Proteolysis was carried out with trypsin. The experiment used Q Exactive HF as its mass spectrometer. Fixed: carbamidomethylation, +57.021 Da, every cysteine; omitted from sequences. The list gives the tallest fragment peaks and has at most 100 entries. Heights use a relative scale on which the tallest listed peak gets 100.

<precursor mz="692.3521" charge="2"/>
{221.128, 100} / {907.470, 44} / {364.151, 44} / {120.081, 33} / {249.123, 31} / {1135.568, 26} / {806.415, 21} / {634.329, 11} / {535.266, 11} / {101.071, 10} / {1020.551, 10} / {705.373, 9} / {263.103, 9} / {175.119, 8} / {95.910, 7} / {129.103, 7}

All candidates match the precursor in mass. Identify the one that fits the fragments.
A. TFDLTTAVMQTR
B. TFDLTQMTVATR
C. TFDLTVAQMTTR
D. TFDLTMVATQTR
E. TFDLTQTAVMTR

Choice A (TFDLTTAVMQTR).

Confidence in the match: secure, 99%
Annotation: 101.071 = imm. Q, 120.081 = imm. F, 175.119 = y1, 221.128 = a2, 249.123 = b2, 263.103 = int. FD, 364.151 = b3, 535.266 = y4, 634.329 = y5, 705.373 = y6, 806.415 = y7, 907.470 = y8, 1020.551 = y9, 1135.568 = y10